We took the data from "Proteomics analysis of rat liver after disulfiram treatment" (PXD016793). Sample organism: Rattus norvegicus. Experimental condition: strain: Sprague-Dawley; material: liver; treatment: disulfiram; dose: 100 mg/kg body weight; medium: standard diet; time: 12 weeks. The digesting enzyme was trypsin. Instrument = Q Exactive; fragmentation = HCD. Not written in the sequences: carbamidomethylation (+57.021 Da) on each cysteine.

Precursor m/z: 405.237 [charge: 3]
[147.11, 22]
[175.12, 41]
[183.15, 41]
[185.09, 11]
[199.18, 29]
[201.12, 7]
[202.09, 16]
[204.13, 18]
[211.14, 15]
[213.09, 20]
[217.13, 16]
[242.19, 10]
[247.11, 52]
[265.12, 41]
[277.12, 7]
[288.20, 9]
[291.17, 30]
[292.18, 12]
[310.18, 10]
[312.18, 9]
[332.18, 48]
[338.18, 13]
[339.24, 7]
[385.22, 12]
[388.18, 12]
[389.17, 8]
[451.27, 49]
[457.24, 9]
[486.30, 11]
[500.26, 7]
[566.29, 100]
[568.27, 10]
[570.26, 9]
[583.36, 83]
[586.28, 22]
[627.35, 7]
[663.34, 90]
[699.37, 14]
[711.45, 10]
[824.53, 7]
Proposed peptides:
1) EYPLKPPTLR, probability 99%
Mods: none
Formula: C57H92N14O15
Calculated mass: 1212.6867 Da
Bonds covered: 6 of 9
Protein's organism: Rattus norvegicus
Measured neutral mass: 1212.689 Da
Residues whose order the peaks leave open: E1-P3, P7-T8
What each peak is:
[147.11, 22] "n/a"
[175.12, 41] "y1"
[183.15, 41] "n/a"
[185.09, 11] "n/a"
[199.18, 29] "n/a"
[201.12, 7] "n/a"
[202.09, 16] "n/a"
[204.13, 18] "n/a"
[211.14, 15] "n/a"
[213.09, 20] "n/a"
[217.13, 16] "n/a"
[242.19, 10] "n/a"
[247.11, 52] "n/a"
[265.12, 41] "a2"
[277.12, 7] "n/a"
[288.20, 9] "y2"
[291.17, 30] "n/a"
[292.18, 12] "y5 2+"
[310.18, 10] "n/a"
[312.18, 9] "n/a"
[332.18, 48] "n/a"
[338.18, 13] "n/a"
[339.24, 7] "int PLK"
[385.22, 12] "n/a"
[388.18, 12] "n/a"
[389.17, 8] "n/a"
[451.27, 49] "n/a"
[457.24, 9] "n/a"
[486.30, 11] "y4"
[500.26, 7] "n/a"
[566.29, 100] "n/a"
[568.27, 10] "n/a"
[570.26, 9] "n/a"
[583.36, 83] "y5"
[586.28, 22] "n/a"
[627.35, 7] "n/a"
[663.34, 90] "n/a"
[699.37, 14] "n/a"
[711.45, 10] "y6"
[824.53, 7] "y7"